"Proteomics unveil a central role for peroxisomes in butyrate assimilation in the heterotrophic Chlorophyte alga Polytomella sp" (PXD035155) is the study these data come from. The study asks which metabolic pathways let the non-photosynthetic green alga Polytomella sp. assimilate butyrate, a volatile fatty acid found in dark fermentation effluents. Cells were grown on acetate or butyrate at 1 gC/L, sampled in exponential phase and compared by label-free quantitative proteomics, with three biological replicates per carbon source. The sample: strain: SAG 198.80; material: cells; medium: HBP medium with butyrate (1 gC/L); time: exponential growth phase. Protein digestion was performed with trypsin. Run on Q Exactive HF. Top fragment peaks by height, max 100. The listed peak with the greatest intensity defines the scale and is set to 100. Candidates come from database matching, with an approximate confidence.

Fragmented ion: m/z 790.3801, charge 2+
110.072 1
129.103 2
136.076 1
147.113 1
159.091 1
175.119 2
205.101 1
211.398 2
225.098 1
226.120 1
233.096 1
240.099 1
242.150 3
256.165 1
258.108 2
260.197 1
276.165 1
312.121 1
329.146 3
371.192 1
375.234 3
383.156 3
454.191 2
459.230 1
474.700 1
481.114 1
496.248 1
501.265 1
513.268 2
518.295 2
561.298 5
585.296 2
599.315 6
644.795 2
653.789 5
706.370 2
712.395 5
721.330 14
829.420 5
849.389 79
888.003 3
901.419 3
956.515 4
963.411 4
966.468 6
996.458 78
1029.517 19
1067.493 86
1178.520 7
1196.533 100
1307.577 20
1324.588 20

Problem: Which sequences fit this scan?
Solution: AALQEAFGAC(cam)GEVTR
Certainty: very high, 99%

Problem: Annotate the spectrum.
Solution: y1 (175.12) | internal-QE-H2O (240.10) | internal-LQ (242.15) | b3 (256.17) | internal-QE (258.11) | y2 (276.17) | internal-QEA (329.15) | internal-LQE (371.19) | y3 (375.23) | b5 (513.27) | y5 (561.30) | y12-H2O++ (653.79) | y6 (721.33) | y8 (849.39) | y9 (996.46) | y10 (1067.49) | y11-H2O (1178.52) | y11 (1196.53) | y12-NH3 (1307.58) | y12 (1324.59)

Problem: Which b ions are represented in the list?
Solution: b3 and b5.

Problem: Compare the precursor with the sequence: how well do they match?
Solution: A theoretical m/z of 790.3803 puts the error at -0.2 ppm.

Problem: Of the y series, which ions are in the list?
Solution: y1, y2, y3, y5, y6, y8, y9, y10, y11 and y12.